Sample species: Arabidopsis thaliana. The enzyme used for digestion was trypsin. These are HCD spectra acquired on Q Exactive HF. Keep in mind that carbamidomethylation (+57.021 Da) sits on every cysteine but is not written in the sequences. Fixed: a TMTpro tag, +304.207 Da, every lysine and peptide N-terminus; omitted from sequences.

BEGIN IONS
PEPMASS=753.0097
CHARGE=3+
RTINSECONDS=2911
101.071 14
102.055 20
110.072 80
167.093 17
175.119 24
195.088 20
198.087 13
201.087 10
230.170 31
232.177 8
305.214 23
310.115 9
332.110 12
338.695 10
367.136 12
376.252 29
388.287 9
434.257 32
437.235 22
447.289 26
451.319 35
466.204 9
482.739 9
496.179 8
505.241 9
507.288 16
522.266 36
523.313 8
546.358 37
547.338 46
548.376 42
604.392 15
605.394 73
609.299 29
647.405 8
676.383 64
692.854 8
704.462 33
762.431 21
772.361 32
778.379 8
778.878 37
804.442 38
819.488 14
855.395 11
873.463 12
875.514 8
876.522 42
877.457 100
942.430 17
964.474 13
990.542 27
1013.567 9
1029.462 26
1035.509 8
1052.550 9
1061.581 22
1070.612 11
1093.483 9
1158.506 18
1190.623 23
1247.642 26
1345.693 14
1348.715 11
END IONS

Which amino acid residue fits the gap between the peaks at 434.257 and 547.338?
Observed difference: 113.081. Matching residue: leucine or isoleucine (L/I). Residue mass: 113.084.

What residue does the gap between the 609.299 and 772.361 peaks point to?
That is a gap of 163.062, so it matches tyrosine (Y) (residue mass 163.063).

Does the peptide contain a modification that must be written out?
Yes, namely oxidation on M10.

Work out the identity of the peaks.
y1 = 175.119; y4 = 522.266; y5 = 609.299; y6 = 772.361; b1 = 434.257; b2 = 547.338; b3 = 676.383; b4 = 804.442; b5 = 964.474; b6 = 1035.509; y4-NH3 = 505.241; y7-CH4SO = 855.395; y8-CH4SO = 942.430; y9-CH4SO = 1029.462; y10-CH4SO = 1158.506; Q immonium = 101.071; E immonium = 102.055; intact tag = 305.214

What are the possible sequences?
ELEQCAESSM[+15.9949]YSPSYR
Confidence: 99%
Also possible: none found

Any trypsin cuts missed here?
Zero.

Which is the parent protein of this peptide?
NADP-dependent malic enzyme 4, chloroplastic (NADP-ME4, Q9CA83), residues 628 to 643 (not unique: other genes encoding it, 1).

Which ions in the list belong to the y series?
y1, y4, y5 and y6.